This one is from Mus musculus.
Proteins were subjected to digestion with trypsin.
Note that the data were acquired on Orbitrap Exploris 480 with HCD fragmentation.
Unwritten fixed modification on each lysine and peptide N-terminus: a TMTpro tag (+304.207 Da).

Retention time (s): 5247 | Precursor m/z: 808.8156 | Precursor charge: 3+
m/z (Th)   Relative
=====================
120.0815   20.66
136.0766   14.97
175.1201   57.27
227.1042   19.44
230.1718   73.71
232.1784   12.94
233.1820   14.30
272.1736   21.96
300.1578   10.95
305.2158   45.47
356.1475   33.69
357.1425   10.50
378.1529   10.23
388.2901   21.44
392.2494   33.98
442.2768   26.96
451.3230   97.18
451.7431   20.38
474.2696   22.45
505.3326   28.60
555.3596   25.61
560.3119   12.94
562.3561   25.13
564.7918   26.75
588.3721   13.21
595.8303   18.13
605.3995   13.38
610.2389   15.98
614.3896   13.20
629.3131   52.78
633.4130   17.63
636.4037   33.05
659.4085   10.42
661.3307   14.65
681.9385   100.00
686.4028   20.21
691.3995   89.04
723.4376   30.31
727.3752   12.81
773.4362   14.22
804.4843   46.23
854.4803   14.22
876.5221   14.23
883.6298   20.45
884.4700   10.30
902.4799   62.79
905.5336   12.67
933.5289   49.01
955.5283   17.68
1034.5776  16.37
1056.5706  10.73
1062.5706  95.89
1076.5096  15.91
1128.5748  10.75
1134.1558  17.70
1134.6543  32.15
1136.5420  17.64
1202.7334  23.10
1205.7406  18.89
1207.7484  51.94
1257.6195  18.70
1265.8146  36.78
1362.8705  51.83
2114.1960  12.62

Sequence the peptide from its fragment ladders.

The precursor's neutral mass is 2423.425 Da, given m/z 808.8156 and charge 3+.

In the y series, reading runs from the C-terminus and begins at water plus a proton (19.018):
y1 451.3230: +432.3052 = K(+304.21)
y2 883.6298: +432.3068 = K(+304.21)
y ion 1265.8146: +382.1848 = a gap (residues unknown)
y ion 1362.8705: +97.0559 = P
Intact peptide (MH+) less the final y ion: 1061.56 = a gap (residues unknown)

From a start of one proton (1.007), the b ions read from the N-terminal end:
b1 392.2494: +391.2421 = S with the terminal +304.21
b2 505.3326: +113.0832 = L/I
b3 562.3561: +57.0235 = G
b4 691.3995: +129.0434 = E
b5 804.4843: +113.0848 = L/I
b6 933.5289: +129.0446 = E
b7 1062.5706: +129.0417 = E

Sequence with mass gaps: SLGELEEP[382.1848]KK. L is written for L/I.

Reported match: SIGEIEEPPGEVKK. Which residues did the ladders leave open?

382.1848 Da is PGEV, whose residues add up to 382.185.
Its calculated mass is 2423.409 Da, and the precursor gives 2423.425.

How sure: 99%
Labelled peaks:
ion	m/z
y7²⁺	681.9385
y1	451.3230
b7	1062.5706
b4	691.3995
y7	1362.8705
b6	933.5289
b5	804.4843
cleaved tag	305.2158
y6	1265.8146
b1	392.2494
internal EEP	356.1475
b2	505.3326
b3	562.3561
y2	883.6298
y6²⁺	633.4130
a7	1034.5776
a6	905.5336
internal IGE	300.1578
Probable second peptide in the scan: HIMSEPEEITTMSGQK, charge 3, m/z 809.43; its peaks: b2 555.3596, y3 636.4037, b3 686.4028, y4 723.4376, b4 773.4362, y5 854.4803, b5 902.4799, y6 955.5283, y7 1056.5706, b7 1128.5748, b8 1257.6195